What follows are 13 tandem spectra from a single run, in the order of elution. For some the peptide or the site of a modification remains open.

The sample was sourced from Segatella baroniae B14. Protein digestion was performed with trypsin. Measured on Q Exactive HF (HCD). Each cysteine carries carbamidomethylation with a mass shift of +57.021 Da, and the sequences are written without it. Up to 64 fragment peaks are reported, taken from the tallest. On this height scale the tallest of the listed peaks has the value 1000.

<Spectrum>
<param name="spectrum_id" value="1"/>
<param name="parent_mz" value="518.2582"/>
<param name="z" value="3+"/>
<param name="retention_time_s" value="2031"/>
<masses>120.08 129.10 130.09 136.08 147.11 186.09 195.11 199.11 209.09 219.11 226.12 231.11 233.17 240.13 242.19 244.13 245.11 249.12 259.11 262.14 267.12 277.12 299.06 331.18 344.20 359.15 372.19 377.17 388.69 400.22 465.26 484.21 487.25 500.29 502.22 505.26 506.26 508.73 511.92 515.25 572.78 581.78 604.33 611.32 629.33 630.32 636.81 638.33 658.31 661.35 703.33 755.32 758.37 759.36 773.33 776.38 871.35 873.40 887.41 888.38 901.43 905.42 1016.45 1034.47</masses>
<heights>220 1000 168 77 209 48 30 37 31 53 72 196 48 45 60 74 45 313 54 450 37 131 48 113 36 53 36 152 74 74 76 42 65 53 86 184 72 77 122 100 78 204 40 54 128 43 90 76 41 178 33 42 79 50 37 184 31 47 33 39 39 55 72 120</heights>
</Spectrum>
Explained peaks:
y1 147.11
y2 262.14
y3 377.17
y4 505.26
y5 604.33
y6 661.35
y6²⁺ 331.18
y8 905.42
y9 1034.47
y10²⁺ 581.78
y11²⁺ 638.33
b2 277.12
b6 776.38
b6²⁺ 388.69
b12²⁺ 703.33
y1-H2O 129.10
y1-NH3 130.09
y2-H2O 244.13
y2-NH3 245.11
y3-H2O 359.15
y4-H2O 487.25
y8-H2O 887.41
y9-H2O 1016.45
y9-H2O²⁺ 508.73
y10-H2O²⁺ 572.78
b2-H2O 259.11
b3-H2O 372.19
b4-H2O 500.29
b5-H2O 629.33
b5-NH3 630.32
b6-H2O 758.37
b6-NH3 759.36
b7-H2O 873.40
b9-H2O²⁺ 515.25
b11-H2O²⁺ 636.81
a2 249.12
p-H2O³⁺ 511.92
IK internal 242.19
N(+0.98)GVK internal 400.22
KEEN(+0.98) internal 502.22
Imm-F 120.08
Likeliest peptide: EFIKEEN(+0.98)GVKDDK at M+1 (0.90)
Bond coverage: 11 of 12

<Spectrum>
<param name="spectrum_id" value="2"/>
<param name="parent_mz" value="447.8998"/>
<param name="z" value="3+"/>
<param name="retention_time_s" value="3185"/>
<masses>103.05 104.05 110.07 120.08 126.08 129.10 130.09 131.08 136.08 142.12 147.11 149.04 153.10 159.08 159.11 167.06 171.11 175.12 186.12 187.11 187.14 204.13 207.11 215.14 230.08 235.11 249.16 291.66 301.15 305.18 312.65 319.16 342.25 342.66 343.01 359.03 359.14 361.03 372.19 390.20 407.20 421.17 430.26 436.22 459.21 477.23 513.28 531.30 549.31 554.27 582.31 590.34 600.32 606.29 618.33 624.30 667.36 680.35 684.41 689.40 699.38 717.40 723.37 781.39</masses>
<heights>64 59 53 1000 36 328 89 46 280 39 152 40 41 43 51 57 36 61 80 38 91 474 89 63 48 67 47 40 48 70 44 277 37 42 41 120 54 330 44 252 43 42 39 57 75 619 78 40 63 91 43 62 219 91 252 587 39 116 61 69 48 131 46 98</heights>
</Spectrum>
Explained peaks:
y1 147.11
y2 204.13
y3 319.16
y4 390.20
y5 477.23
y6 624.30
y6²⁺ 312.65
y7 723.37
b5 531.30
b6 618.33
b7 717.40
y1-H2O 129.10
y1-NH3 130.09
y2-H2O 186.12
y2-NH3 187.11
y3-H2O 301.15
y4-H2O 372.19
y5-H2O 459.21
y6-H2O 606.29
b4-NH3²⁺ 207.11
b5-H2O 513.28
b6-H2O 600.32
b7-H2O 699.38
a6 590.34
a7 689.40
SA-CO internal 131.08
SA internal 159.08
IG internal 171.11
FS internal 235.11
FSAD internal 421.17
Imm-M 104.05
Imm-F 120.08
Likeliest peptide: KIGMTSVFSADGK at M+1 (0.99)
Bond coverage: 8 of 12; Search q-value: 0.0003

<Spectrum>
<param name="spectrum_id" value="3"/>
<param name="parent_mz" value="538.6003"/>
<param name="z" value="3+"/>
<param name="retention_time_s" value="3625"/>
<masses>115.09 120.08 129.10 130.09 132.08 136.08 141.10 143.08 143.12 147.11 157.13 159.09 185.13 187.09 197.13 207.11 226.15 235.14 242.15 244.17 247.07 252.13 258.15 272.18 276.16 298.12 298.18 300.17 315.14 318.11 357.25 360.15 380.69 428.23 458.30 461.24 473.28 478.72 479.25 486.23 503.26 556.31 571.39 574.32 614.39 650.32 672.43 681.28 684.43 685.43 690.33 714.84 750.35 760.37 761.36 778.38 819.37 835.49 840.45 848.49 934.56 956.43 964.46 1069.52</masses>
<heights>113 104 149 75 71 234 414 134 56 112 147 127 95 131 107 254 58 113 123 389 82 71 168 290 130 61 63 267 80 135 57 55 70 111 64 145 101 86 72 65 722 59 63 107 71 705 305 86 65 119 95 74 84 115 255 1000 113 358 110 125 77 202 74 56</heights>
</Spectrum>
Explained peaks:
y1 147.11
y2 276.16
y6 690.33
y7 819.37
y8 956.43
y8²⁺ 478.72
y9 1069.52
y12²⁺ 714.84
y13²⁺ 750.35
b2 185.13
y1-H2O 129.10
y1-NH3 130.09
y2-H2O 258.15
y3-H2O²⁺ 187.09
a2 157.13
Likeliest peptide: IAMDLLHEGEIDEK at M+1 (0.99)
Bond coverage: 8 of 13; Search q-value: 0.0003

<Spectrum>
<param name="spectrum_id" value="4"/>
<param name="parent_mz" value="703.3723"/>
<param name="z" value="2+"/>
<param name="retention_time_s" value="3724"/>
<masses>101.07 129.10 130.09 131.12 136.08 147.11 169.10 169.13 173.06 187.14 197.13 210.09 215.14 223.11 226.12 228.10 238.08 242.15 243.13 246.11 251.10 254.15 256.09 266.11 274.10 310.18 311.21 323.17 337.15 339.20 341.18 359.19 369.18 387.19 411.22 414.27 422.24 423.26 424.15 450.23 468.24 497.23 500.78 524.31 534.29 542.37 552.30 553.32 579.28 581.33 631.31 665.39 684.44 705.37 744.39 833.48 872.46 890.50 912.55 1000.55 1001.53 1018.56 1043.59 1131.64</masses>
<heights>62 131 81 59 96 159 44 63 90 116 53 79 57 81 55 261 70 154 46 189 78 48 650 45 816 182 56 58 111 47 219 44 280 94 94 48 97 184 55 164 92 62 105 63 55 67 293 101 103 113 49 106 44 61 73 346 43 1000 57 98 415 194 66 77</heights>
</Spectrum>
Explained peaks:
y1 147.11
y2 310.18
y3 423.26
y4 552.30
y5 665.39
y7 833.48
y8 890.50
y9 1018.56
y10 1131.64
b2 173.06
b3 274.10
b4 387.19
y1-H2O 129.10
y1-NH3 130.09
y4-H2O 534.29
y9-H2O 1000.55
y9-NH3 1001.53
y9-H2O²⁺ 500.78
b3-H2O 256.09
b4-H2O 369.18
b5-H2O 497.23
a3 246.11
a4 359.19
PA internal 169.10
TL-CO internal 187.14
TL-H2O internal 197.13
TL internal 215.14
GPA internal 226.12
LQ internal 242.15
GPAI internal 339.20
PAIE internal 411.22
PAIEL internal 524.31
Imm-Q 101.07
Imm-Y 136.08
Likeliest peptide: DGTLQGPAIELYK at M+1 (0.99)
Bond coverage: 10 of 12; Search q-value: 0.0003

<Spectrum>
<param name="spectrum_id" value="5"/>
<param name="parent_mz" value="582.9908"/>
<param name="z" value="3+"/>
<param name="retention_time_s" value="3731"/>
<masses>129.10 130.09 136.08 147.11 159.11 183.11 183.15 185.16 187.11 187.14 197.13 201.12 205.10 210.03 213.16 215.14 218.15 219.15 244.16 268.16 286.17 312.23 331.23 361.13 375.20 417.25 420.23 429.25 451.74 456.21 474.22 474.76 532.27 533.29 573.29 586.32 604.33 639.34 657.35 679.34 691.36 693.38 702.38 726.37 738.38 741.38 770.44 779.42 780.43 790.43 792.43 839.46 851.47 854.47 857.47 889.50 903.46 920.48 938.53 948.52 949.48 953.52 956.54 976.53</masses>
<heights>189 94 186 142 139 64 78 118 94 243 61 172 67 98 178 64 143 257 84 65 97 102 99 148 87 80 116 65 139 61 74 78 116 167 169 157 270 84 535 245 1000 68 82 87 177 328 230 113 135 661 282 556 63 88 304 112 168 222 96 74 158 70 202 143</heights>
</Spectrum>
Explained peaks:
y1 147.11
y2 218.15
y3 331.23
y5 533.29
y6 604.33
y7 691.36
y8 790.43
y9 889.50
y10 976.53
b6 586.32
b7 657.35
b8 770.44
b9 857.47
b10 956.54
y1-H2O 129.10
y1-NH3 130.09
y2-NH3 201.12
b2-NH3 183.11
b7-H2O 639.34
b9-H2O 839.46
b9-H2O²⁺ 420.23
b10-H2O 938.53
SV-CO internal 159.11
SV internal 187.11
LT-CO internal 187.14
LT-H2O internal 197.13
LT internal 215.14
SVV-H2O internal 268.16
SVV internal 286.17
SASD internal 361.13
Likeliest peptide: KADLTGAISVVSASDIAK at M+1 (0.99)
Bond coverage: 11 of 17; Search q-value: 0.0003

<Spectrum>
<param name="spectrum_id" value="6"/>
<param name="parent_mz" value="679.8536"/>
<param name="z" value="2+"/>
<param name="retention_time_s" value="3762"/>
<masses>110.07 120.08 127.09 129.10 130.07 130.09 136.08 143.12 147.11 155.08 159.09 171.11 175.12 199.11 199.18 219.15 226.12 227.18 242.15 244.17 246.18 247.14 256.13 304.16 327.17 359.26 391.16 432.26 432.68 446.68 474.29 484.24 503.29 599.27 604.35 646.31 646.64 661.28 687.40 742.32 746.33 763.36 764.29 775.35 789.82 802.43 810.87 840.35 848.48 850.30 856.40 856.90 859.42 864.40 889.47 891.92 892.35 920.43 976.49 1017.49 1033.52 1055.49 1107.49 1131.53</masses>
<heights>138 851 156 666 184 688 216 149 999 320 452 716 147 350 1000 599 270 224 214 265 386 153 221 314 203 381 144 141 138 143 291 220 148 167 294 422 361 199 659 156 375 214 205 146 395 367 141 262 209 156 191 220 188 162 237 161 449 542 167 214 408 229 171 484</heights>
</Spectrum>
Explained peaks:
y1 147.11
y4 484.24
y5 599.27
y6 746.33
y7 859.42
y9 1017.49
y10 1131.53
b2 227.18
y1-H2O 129.10
y1-NH3 130.09
a2 199.18
Imm-F 120.08
Imm-Y 136.08
Likeliest peptide: LINGTIFDSSYK at M+1 (0.99)
Bond coverage: 7 of 11; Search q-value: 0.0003

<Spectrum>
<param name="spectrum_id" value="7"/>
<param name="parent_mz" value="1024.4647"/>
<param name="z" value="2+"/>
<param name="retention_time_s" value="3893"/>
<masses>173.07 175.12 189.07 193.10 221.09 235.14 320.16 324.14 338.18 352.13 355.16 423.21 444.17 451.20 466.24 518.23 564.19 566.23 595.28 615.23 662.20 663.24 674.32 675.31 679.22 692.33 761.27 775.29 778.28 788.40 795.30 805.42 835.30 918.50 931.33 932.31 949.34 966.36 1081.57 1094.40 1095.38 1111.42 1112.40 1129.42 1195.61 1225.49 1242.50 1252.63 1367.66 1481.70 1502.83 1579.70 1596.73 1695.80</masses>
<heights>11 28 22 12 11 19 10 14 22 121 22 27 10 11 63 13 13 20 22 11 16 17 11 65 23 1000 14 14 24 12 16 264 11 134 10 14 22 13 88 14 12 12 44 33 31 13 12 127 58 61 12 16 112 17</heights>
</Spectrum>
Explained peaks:
y1 175.12
y2 338.18
y3 466.24
y4 595.28
y5 692.33
y6 805.42
y7 918.50
y8 1081.57
y9 1195.61
y10 1252.63
y11 1367.66
y12 1481.70
y13 1596.73
y14 1695.80
b2 189.07
b3 352.13
b4 451.20
b5 566.23
b7 795.30
b9 966.36
b10 1129.42
b11 1242.50
y5-H2O 674.32
y5-NH3 675.31
y6-NH3 788.40
y13-NH3 1579.70
b6-NH3 663.24
b8-NH3 835.30
b9-NH3 949.34
b10-H2O 1111.42
b10-NH3 1112.40
b11-NH3 1225.49
a3 324.14
a4 423.21
GY-CO internal 193.10
GY internal 221.09
GYV internal 320.16
PEQ internal 355.16
VDND internal 444.17
PEQY internal 518.23
Likeliest peptide: MGYVDNDGNYIIPEQYR at M+1 (0.99)
Bond coverage: 15 of 16; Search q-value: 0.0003

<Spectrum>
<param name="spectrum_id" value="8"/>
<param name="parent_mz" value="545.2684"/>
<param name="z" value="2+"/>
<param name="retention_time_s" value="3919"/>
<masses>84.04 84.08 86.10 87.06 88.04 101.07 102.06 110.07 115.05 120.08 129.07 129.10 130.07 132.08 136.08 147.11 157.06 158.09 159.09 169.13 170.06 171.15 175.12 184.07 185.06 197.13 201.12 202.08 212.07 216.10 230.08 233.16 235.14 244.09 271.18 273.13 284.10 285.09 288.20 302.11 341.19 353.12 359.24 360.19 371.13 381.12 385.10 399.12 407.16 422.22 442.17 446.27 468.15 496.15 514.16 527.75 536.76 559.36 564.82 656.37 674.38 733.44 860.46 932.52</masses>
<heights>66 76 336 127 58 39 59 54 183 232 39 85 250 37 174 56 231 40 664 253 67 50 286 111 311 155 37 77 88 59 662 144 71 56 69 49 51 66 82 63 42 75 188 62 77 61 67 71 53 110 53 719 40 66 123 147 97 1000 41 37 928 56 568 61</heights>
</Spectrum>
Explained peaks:
y1 175.12
y2 288.20
y3 359.24
y4 446.27
y5 559.36
y6 674.38
y7 860.46
b2 230.08
y1-NH3 158.09
y2-NH3 271.18
y6-H2O 656.37
y7-NH3²⁺ 422.22
b2-H2O 212.07
b4-NH3 514.16
a1 87.06
a2 202.08
p-NH3²⁺ 536.76
LS internal 201.12
N(+0.98)W internal 302.11
Imm-L/I 86.10
Imm-D 88.04
Imm-W 159.09
Likeliest peptide: NN(+0.98)WDLSALR (0.80) / N(+0.98)NWDLSALR (0.20)
The fragments leave the site open.

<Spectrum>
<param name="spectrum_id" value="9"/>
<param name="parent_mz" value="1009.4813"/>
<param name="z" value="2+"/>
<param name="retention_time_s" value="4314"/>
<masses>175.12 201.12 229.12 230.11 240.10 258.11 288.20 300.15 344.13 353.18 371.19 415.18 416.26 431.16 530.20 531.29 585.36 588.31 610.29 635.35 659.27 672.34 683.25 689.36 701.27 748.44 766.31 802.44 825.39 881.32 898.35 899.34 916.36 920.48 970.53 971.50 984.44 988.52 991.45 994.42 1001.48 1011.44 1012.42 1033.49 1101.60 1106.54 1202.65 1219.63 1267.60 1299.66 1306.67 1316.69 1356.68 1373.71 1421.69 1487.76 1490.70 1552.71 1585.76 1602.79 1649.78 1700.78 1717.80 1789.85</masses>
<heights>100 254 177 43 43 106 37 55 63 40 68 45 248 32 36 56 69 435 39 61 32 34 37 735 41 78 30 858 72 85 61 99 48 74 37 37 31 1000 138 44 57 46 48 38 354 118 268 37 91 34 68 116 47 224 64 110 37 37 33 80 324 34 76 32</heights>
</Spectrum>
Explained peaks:
y1 175.12
y2 288.20
y3 416.26
y4 531.29
y5 588.31
y6 689.36
y7 802.44
y8 988.52
y9 1101.60
y10 1202.65
y11 1316.69
y12 1373.71
y13 1487.76
y14 1602.79
y15 1717.80
b2 229.12
b3 300.15
b4 415.18
b5 530.20
b7 701.27
b9 916.36
y6-NH3 672.34
y11-NH3 1299.66
y12-NH3 1356.68
y14-NH3 1585.76
y15-NH3 1700.78
b9-H2O 898.35
b9-NH3 899.34
b10-H2O 1011.44
b10-NH3 1012.42
a2 201.12
Likeliest peptide: DLADDNGNTLWLTGDQIR at M+1 (0.99)
Bond coverage: 16 of 17; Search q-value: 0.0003

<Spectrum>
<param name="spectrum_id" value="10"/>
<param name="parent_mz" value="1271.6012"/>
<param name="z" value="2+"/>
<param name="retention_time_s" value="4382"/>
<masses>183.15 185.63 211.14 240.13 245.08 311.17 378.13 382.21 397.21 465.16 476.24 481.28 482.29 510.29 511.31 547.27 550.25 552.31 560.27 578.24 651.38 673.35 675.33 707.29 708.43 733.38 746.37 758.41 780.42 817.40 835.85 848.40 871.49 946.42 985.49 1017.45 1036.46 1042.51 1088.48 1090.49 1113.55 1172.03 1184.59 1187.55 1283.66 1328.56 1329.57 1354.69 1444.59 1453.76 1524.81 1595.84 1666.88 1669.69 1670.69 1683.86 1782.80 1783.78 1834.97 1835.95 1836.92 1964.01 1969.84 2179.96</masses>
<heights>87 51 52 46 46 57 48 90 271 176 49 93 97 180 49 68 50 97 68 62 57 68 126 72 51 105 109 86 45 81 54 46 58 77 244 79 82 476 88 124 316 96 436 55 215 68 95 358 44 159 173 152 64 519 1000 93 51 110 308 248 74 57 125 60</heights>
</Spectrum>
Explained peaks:
y7 733.38
y8 848.40
y10 1036.46
y12 1328.56
y15 1669.69
y16 1782.80
b7 758.41
b8 871.49
y12 M+1 1329.57
y15 M+1 1670.69
Likeliest peptide: VVYPIGEIPEDYEGMDAAEESVK at M+2 (0.80)

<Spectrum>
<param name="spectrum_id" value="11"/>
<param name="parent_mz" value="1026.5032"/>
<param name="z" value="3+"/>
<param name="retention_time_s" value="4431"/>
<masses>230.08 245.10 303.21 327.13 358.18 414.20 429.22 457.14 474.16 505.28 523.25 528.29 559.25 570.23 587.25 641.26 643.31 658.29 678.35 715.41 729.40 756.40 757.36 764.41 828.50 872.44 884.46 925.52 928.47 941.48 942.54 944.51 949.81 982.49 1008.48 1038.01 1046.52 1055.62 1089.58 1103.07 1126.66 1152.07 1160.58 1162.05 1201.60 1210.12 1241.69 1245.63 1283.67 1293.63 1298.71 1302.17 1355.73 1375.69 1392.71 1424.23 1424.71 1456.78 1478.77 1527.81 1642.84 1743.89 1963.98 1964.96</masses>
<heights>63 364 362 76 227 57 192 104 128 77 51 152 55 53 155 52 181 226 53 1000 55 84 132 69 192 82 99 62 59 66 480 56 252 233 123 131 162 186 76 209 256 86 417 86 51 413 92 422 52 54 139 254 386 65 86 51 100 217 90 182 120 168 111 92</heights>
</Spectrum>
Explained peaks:
y2 303.21
y4 505.28
y6 715.41
y7 828.50
y8 942.54
y9 1055.62
y10 1126.66
y11 1241.69
y12 1298.71
y13 1355.73
y14 1456.78
y15 1527.81
y15²⁺ 764.41
y16 1642.84
y17 1743.89
y19 1963.98
y19²⁺ 982.49
y20²⁺ 1046.52
y21²⁺ 1103.07
y22²⁺ 1160.58
y23²⁺ 1210.12
y24²⁺ 1245.63
y25²⁺ 1302.17
y26²⁺ 1375.69
y27²⁺ 1424.23
y27³⁺ 949.81
b2 230.08
b3 327.13
b4 474.16
b5 587.25
b6 658.29
b7 757.36
y8-NH3 925.52
y20-NH3²⁺ 1038.01
y22-NH3²⁺ 1152.07
y23-NH3²⁺ 1201.60
b4-NH3 457.14
b5-CH4SO 523.25
b5-NH3 570.23
b6-NH3 641.26
a5 559.25
PM(+15.99) internal 245.10
PM(+15.99)L internal 358.18
DIQG internal 414.20
PM(+15.99)LA internal 429.22
PM(+15.99)LAV internal 528.29
PM(+15.99)LAVD internal 643.31
Likeliest peptide: NDPM(+15.99)LAVDIQGYTDATGGDAINLPLSDKR at M+1 (0.99)
Bond coverage: 23 of 28; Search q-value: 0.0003

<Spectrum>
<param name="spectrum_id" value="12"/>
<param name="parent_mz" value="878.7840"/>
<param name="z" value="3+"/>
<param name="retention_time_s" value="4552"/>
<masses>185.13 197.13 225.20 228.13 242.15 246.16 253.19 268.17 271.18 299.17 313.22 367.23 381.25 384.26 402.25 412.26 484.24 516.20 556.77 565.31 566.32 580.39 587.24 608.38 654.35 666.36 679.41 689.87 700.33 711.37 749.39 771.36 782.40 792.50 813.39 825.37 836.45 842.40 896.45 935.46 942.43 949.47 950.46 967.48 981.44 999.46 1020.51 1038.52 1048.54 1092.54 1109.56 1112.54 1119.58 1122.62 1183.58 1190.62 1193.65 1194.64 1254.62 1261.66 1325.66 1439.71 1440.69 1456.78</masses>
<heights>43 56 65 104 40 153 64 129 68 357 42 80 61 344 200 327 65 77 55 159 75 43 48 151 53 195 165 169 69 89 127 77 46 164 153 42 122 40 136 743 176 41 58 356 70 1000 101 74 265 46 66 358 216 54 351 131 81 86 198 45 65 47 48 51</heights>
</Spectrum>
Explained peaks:
y2 246.16
y4 402.25
y5 565.31
y6 666.36
y7 813.39
y8 942.43
y9 999.46
y10 1112.54
y10²⁺ 556.77
y11 1183.58
y12 1254.62
y13 1325.66
b2 185.13
b3 242.15
b4 299.17
b5 412.26
b7 608.38
b8 679.41
b9 792.50
b12 1122.62
b13 1193.65
y7-CH4SO 749.39
y9-CH4SO 935.46
y9-H2O 981.44
y10-CH4SO 1048.54
y11-CH4SO 1119.58
y12-CH4SO 1190.62
a4 271.18
a5 384.26
a7 580.39
PV internal 197.13
LGG internal 228.13
GLP internal 268.17
GLPV internal 367.23
LPVA internal 381.25
Likeliest peptide: ALGGLPVALTNDANAAALGEM(+15.99)TYGVAR at M+2 (0.99)
Bond coverage: 20 of 26; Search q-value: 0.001

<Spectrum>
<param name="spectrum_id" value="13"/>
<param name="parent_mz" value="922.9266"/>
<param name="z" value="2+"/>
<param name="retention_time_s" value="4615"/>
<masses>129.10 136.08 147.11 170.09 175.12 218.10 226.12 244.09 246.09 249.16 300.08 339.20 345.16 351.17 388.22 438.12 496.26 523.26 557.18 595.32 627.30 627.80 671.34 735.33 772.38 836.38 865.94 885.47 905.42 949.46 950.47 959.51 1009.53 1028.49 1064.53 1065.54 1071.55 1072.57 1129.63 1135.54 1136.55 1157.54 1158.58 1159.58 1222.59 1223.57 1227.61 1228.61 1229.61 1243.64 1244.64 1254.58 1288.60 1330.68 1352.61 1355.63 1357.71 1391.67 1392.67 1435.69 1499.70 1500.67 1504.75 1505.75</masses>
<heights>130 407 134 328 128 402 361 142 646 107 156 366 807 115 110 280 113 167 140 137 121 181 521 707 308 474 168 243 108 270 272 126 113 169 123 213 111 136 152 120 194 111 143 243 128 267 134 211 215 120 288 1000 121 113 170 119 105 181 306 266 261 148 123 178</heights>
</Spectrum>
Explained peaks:
y1 147.11
y3 351.17
y5 523.26
y7 735.33
y8 836.38
y9 949.46
y10 1135.54
b2 246.09
b3 345.16
y1-H2O 129.10
y7-CH4SO 671.34
y8-CH4SO 772.38
y9-CH4SO 885.47
y11-CH4SO 1158.58
a2 218.10
y9 M+1 950.47
y10 M+1 1136.55
y11-CH4SO M+1 1159.58
Likeliest peptide: NMVFESWLTPDATGM(+15.99)K at M+2 (0.99)
Bond coverage: 9 of 15; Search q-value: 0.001